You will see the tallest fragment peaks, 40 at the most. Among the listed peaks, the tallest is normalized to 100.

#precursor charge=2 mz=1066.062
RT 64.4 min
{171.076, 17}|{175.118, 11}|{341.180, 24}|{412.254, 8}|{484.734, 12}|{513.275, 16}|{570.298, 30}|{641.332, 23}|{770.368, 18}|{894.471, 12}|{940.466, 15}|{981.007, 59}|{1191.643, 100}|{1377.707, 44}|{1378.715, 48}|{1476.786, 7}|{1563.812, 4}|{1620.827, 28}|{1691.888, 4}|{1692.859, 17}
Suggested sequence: GIP[Oxidation]GVAGSVGEP[Oxidation]GPIGIAGPP[Oxidation]GAR - tentative, 60%
Assigned peaks: 171.08: int. P[Oxidation]G; 175.12: y1+; 341.18: b4+; 513.28: y5+; 570.30: y6+; 641.33: y7+; 940.47: b11+; 981.01: y22++; 1191.64: y13+; 1377.71: b16+; 1378.72: b16+ iso1; 1476.79: y16+; 1563.81: y17+; 1620.83: y18+; 1691.89: y19+

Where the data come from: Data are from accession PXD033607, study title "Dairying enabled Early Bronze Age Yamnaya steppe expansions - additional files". Dental calculus extracted with a modified single-pot solid-phase-enhanced sample preparation (SP3), trypsin digestion, label-free LC-MS/MS on Q Exactive / Q Exactive HF. The peptides result from digestion with trypsin. Which instrument? Q Exactive HF.